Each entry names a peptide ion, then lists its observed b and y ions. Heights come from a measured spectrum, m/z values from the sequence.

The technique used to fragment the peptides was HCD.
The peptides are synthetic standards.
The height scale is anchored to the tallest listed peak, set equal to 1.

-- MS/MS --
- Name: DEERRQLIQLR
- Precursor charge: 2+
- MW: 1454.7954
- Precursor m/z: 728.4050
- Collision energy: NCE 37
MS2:
175.119,0.780 [y1]
245.077,0.110 [b2]
288.203,0.120 [y2]
343.664,0.020 [b5++]
374.119,0.030 [b3]
407.694,0.020 [b6++]
416.262,0.160 [y3]
463.798,0.170 [y7++]
464.236,0.030 [b7++]
529.346,0.100 [y4]
530.221,0.110 [b4]
541.849,0.570 [y8++]
584.807,0.110 [b9++]
606.370,0.450 [y9++]
642.430,0.150 [y5]
670.891,1.000 [y10++]
686.322,0.040 [b5]
770.488,0.300 [y6]
926.589,0.110 [y7]
1168.607,0.020 [b9]
1281.691,0.030 [b10]

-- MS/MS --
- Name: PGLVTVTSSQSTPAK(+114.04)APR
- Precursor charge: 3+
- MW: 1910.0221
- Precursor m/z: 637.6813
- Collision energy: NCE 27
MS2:
155.081,0.110 [b2]
175.119,0.040 [y1]
268.166,0.150 [b3]
272.172,0.070 [y2]
343.209,0.090 [y3]
367.234,0.160 [b4]
377.222,0.430 [y6++]
427.746,0.050 [y7++]
468.282,0.060 [b5]
567.350,0.110 [b6]
585.347,0.040 [y4]
656.384,0.070 [y5]
668.398,0.060 [b7]
672.847,0.060 [y12++]
753.437,1.000 [y6]
755.430,0.040 [b8]
772.905,0.080 [y14++]
854.484,0.130 [y7]
941.516,0.210 [y8]
970.520,0.060 [b10]
1069.575,0.060 [y9]
1156.607,0.030 [y10]
1158.600,0.030 [b12]

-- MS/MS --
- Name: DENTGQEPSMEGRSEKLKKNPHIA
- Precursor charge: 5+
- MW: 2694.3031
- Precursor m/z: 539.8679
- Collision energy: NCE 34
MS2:
203.139,0.170 [y2]
245.077,0.360 [b2]
340.198,0.080 [y3]
359.120,0.110 [b3]
404.245,0.050 [y7++]
437.251,0.110 [y4]
460.167,0.200 [b4]
460.787,0.030 [y8++]
493.291,0.060 [y13+++]
517.189,0.140 [b5]
524.835,0.040 [y9++]
536.306,0.090 [y14+++]
551.294,0.060 [y5]
579.986,0.150 [y15+++]
608.996,0.260 [y16+++]
641.347,1.000 [y17+++]
645.247,0.070 [b6]
679.389,0.080 [y6]
684.362,0.070 [y18+++]
739.434,0.040 [y13++]
746.055,0.030 [y20+++]
803.955,0.030 [y14++]
807.484,0.030 [y7]
869.475,0.070 [y15++]
912.991,0.080 [y16++]
961.517,0.050 [y17++]
1026.039,0.020 [y18++]